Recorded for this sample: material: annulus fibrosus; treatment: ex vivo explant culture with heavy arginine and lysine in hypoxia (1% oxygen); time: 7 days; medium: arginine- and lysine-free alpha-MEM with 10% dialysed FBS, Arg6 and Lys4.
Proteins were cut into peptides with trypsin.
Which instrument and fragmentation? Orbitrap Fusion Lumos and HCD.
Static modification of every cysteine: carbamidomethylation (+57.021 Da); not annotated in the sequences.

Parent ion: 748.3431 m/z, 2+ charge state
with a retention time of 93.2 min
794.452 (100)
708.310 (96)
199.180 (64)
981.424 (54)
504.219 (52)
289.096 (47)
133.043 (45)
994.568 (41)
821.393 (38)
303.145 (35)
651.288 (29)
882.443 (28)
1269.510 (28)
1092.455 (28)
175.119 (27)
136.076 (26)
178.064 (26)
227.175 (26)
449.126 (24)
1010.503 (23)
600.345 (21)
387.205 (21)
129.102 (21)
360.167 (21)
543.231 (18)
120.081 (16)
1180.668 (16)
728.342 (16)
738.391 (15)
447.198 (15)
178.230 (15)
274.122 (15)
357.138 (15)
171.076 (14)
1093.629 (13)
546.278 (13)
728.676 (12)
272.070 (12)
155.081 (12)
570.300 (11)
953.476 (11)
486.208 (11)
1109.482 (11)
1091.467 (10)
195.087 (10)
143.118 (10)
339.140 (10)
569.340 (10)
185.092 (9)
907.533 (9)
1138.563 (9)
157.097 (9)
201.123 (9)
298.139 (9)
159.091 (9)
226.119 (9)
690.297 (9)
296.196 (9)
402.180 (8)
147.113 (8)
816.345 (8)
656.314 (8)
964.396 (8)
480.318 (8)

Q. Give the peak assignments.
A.
imm F	120.08
imm C(cam)	133.04
int(GH)	195.09
a2	199.18
b2	227.18
int(LC)	274.12
int(CQ)	289.10
y2	303.15
int(GSGH)	339.14
y3	360.17
b3	387.21
int(LCQ)	402.18
y4	447.20
int(CQC)	449.13
y5-18	486.21
y5	504.22
y6	651.29
y7-18	690.30
y7	708.31
y8	821.39
y9	981.42
y10-18	1091.47
y10-17	1092.46
y10	1109.48
y11	1269.51

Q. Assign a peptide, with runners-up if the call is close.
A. LLCQCLGFGSGHF (confidence 0.99)